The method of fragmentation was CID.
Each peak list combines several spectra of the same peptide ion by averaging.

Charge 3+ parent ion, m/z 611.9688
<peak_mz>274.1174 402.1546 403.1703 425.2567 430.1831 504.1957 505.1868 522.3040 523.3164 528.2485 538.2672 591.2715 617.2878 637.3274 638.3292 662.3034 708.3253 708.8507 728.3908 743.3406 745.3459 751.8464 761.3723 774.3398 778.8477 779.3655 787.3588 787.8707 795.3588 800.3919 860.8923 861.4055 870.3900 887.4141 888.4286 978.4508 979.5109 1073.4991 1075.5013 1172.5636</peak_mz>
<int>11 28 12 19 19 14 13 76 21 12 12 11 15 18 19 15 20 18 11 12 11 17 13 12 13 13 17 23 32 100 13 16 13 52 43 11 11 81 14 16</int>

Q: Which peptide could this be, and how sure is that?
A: IFASNEVWSYDPLHR
P(correct): 0.99

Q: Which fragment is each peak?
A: {"internal-WS": 274.1174, "internal-ASNE": 402.1546, "y3": 425.2567, "internal-SNEV": 430.1831, "y4": 522.3040, "y4+i": 523.3164, "y8-H2O(2+)": 528.2485, "y5": 637.3274, "b6": 662.3034, "y11(2+)": 708.3253, "y12(2+)": 751.8464, "b7": 761.3723, "y13-NH3(2+)": 778.8477, "y13(2+)": 787.3588, "y13(2+)+i": 787.8707, "y6": 800.3919, "y14(2+)": 860.8923, "y14(2+)+i": 861.4055, "y7-NH3": 870.3900, "y7": 887.4141, "y7+i": 888.4286, "y8": 1073.4991, "y9": 1172.5636}